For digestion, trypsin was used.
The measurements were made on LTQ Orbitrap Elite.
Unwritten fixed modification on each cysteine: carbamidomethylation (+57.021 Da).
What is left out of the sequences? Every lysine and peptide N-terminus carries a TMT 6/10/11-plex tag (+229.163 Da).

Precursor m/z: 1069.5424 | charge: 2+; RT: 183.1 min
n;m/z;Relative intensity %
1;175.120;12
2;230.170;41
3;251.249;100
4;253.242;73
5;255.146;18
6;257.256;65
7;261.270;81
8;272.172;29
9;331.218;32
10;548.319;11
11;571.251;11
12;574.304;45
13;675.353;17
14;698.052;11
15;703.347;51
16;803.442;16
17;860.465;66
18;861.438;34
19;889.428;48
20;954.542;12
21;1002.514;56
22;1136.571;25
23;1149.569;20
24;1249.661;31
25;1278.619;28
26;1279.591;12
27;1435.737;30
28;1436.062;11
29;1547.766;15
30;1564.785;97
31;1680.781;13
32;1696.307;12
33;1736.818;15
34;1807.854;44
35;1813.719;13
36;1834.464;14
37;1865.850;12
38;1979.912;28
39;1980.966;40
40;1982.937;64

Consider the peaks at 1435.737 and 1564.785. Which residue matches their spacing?
The gap amounts to 129.048; the matching residue is glutamate (E) at residue mass 129.043.

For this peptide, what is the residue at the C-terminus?
The residue is arginine (R).

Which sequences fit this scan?
TAGDEWLFEGPGTYIPR
ID confidence: confident, 99%
Also possible: n/a

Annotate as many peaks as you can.
- y1, 175.120
- y2, 272.172
- y4, 548.319
- y7, 803.442
- y8, 860.465
- y10, 1136.571
- y11, 1249.661
- y12, 1435.737
- y13, 1564.785
- y15, 1736.818
- y16, 1807.854
- b1, 331.218
- b4, 574.304
- b5, 703.347
- b6, 889.428
- b7, 1002.514
- b8, 1149.569
- b9, 1278.619
- y2-17, 255.146
- y13-17, 1547.766
- a5, 675.353
- a6, 861.438
- cleaved tag, 230.170

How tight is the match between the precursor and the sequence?
A theoretical m/z of 1069.5414 puts the error at +0.9 ppm.